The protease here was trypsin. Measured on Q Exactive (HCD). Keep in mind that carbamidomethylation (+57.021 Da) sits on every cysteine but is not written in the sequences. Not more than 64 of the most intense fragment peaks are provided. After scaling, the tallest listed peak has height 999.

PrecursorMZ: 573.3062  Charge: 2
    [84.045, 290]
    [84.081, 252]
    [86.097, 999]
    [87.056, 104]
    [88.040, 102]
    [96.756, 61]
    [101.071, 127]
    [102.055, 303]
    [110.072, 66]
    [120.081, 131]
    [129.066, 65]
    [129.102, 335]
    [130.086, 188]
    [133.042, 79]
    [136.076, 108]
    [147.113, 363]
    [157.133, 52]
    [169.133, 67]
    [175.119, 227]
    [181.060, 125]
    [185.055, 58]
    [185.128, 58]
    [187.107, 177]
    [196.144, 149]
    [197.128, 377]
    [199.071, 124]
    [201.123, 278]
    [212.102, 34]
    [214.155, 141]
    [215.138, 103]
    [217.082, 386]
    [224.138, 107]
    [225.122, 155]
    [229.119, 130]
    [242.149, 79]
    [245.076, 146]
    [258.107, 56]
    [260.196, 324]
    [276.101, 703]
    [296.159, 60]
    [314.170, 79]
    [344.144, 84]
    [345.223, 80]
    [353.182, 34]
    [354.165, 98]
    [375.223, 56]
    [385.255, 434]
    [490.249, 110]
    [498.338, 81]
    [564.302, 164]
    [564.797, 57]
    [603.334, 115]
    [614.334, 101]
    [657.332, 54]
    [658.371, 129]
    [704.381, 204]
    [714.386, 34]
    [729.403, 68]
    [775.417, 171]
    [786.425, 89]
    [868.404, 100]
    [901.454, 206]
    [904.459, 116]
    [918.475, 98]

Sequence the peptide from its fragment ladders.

The precursor at m/z 573.3062 with charge 2+ has a neutral mass of 1144.598 Da.

y series (read from the C-terminus; start 19.018, water plus a proton):
y1 147.113: +128.095 = K
y2 260.196: +113.083 = L/I
y3 375.223: +115.027 = D
y4 490.249: +115.026 = D
y5 603.334: +113.085 = L/I
y6 704.381: +101.047 = T
y7 775.417: +71.036 = A
y8 904.459: +129.042 = E
Difference between MH+ and the last y ion: 241.15 = a gap consistent with L/I + Q

That gives <gap 241.15>EATLDDLK; these steps do not settle the rest. L is written for L/I.

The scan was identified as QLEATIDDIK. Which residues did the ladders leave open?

241.15 Da is QL, whose residues add up to 241.143.
Peptide mass: 1144.598 Da (calculated).

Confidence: 99%
Fragment ions: 147.11 = y1+, 260.20 = y2+, 375.22 = y3+, 490.25 = y4+, 603.33 = y5+, 704.38 = y6+, 775.42 = y7+, 904.46 = y8+, 242.15 = b2+, 129.10 = y1-H2O+, 130.09 = y1-NH3+, 224.14 = b2-H2O+, 225.12 = b2-NH3+, 353.18 = b3-H2O+, 354.17 = b3-NH3+, 868.40 = b8-H2O+, 101.07 = a1+, 214.16 = a2+, 564.30 = precursor-H2O++, 564.80 = precursor-NH3++, 296.16 = internal LEA-H2O, 314.17 = internal LEA, 344.14 = internal IDD, 84.05 = Imm-E-H2O, 84.08 = Imm-K-NH3, 86.10 = Imm-L/I, 88.04 = Imm-D, 102.06 = Imm-E